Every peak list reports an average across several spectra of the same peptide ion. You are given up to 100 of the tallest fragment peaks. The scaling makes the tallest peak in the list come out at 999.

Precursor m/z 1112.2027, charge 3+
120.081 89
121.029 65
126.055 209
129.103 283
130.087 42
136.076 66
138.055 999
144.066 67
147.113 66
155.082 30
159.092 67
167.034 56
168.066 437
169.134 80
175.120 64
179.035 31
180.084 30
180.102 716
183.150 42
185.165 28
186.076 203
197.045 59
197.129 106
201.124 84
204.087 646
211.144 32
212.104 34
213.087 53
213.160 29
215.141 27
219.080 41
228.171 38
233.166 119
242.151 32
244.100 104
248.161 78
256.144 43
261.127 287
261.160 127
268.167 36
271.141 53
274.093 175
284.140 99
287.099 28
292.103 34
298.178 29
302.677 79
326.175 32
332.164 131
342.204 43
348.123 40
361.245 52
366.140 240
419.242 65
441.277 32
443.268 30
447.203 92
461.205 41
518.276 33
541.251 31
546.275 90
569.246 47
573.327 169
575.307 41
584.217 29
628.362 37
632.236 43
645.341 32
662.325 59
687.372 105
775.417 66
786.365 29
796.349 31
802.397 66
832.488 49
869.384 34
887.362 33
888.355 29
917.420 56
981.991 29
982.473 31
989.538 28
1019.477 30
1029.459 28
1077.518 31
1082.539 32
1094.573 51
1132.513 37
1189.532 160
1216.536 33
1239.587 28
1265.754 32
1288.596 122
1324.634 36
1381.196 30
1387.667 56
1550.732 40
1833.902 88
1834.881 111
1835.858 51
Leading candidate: LM(+15.99)AEN(+0.98)GNWLVEVKPWYVVGNTDDNPDITK
Chance of being right: 70%
Not ruled out: LM(+15.99)AENGN(+0.98)WLVEVKPWYVVGNTDDNPDITK (25%)
The peaks do not settle the modification site.
Protein: Phospholipase A1 (pldA, P0A921)
Peak assignments, taking the likeliest candidate: 147.113 -> y1, 248.161 -> y2, 361.245 -> y3, 573.327 -> y5, 687.372 -> y6, 802.397 -> y7, 917.420 -> y8, 1132.513 -> y10, 1189.532 -> y11, 1288.596 -> y12, 1387.667 -> y13, 1550.732 -> y14, 261.127 -> b2, 332.164 -> b3, 461.205 -> b4, 1324.634 -> b23++, 129.103 -> y1-H2O, 130.087 -> y1-NH3, 197.129 -> b2-CH4SO, 268.167 -> b3-CH4SO, 869.384 -> b8-CH4SO, 982.473 -> b9-CH4SO, 136.076 -> imm. Y, 159.092 -> imm. W

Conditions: Sample source (organism): Escherichia coli. Precursors were fragmented using HCD.